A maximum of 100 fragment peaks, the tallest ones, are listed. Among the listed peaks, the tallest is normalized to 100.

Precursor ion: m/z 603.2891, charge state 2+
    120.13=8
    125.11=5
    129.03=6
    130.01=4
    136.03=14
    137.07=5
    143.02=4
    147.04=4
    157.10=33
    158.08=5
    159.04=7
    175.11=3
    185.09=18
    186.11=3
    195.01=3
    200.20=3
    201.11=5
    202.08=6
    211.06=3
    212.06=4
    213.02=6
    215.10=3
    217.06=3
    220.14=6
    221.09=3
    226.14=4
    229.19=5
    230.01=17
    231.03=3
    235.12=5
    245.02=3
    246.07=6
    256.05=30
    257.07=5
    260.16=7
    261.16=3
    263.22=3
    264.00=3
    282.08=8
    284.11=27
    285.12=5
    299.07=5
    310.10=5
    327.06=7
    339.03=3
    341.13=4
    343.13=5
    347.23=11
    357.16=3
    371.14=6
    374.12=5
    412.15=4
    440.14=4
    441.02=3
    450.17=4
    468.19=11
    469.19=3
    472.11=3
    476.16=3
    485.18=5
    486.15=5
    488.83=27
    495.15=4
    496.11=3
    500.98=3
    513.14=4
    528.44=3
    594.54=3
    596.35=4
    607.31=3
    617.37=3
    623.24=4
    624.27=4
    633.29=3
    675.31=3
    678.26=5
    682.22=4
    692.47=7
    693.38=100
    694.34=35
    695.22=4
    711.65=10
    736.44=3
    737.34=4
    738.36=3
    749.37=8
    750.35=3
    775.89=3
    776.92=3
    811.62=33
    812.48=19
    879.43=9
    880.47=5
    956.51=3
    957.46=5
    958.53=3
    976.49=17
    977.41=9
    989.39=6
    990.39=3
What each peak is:
- 185.09: y1
- 282.08: y2
- 468.19: y3
- 596.35: y4
- 693.38: y5
- 347.23: y5++
- 879.43: y6
- 976.49: y7
- 488.83: y7++
- 230.01: b2
- 327.06: b3
- 513.14: b4
- 450.17: y3-H2O
- 212.06: b2-H2O
- 213.02: b2-NH3
- 310.10: b3-NH3
- 495.15: b4-H2O
- 202.08: a2
- 299.07: a3
- 159.04: Imm-W
- 469.19: y3 isotope
- 694.34: y5 isotope
- 880.47: y6 isotope
- 977.41: y7 isotope
Candidate sequences:
1. DNPWPQWPR[Label:13C(6)15N(4)] [99%]
Mods: a heavy SILAC label on R9; Theoretical neutral mass: 1204.5653 Da; Share of listed intensity explained: 42%; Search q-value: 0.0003; Protein: Glutamate synthase [NADH] (GLT1, Q12680); Residues: 1964-1972; Organism: Saccharomyces cerevisiae; Residues whose order the peaks leave open: D1-N2

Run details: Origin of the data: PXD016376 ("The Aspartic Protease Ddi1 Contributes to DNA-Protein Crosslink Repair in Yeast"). The origin of the sample is Saccharomyces cerevisiae. Experimental condition: material: chromatin fraction. Peptides were generated by digestion with trypsin. Instrument and fragmentation method: Orbitrap Fusion, HCD. Fragments were measured at unit resolution, so match them within 0.5 m/z.